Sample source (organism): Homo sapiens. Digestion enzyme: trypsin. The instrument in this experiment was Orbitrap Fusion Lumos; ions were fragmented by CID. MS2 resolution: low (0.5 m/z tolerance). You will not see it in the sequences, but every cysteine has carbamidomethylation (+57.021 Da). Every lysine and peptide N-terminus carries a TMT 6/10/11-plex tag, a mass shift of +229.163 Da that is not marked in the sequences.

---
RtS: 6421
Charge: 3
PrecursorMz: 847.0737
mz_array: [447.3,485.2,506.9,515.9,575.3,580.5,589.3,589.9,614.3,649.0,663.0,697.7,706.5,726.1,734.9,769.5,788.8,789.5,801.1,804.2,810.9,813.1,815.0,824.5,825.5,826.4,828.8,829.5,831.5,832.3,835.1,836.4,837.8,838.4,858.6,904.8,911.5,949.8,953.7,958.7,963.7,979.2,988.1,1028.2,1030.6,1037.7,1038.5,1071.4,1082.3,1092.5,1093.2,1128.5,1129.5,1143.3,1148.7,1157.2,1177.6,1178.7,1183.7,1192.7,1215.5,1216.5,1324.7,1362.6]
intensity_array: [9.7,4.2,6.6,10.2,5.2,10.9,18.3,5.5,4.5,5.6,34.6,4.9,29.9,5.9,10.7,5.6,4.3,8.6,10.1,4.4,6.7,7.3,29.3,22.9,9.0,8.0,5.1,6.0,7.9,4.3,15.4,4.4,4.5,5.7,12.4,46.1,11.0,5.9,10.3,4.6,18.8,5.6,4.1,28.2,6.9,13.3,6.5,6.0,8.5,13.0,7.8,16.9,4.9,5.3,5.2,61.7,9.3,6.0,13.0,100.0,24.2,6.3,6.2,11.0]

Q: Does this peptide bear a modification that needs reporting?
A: No modification to report.

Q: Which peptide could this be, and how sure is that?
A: RALASNTSFFSGCSPIEEEAH
Confidence: very strong, 99%
Other candidates: nothing close

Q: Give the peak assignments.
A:
- 485.2: y_4
- 515.9: b_8++
- 589.3: b_9++
- 614.3: y_5
- 663.0: b_10++
- 706.5: b_11++
- 734.9: b_12++
- 815.0: b_13++
- 824.5: y_7
- 858.6: b_14++
- 911.5: y_8
- 963.7: b_16++
- 1028.2: b_17++
- 1030.6: b_8
- 1071.4: y_9
- 1092.5: b_18++
- 1128.5: y_10
- 1129.5: y_10 isotope
- 1157.2: b_19++
- 1177.6: b_9
- 1178.7: b_9 isotope
- 1183.7: b_20-H2O++
- 1192.7: b_20++
- 1215.5: y_11
- 1216.5: y_11 isotope
- 1324.7: b_10
- 1362.6: y_12

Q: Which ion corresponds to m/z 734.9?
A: That's b_12++ at m/z 734.9, in other words the first 12 residues (RALASNTSFFSG), charge 2+.

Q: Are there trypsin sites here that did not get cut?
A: Yes, 1: after R1.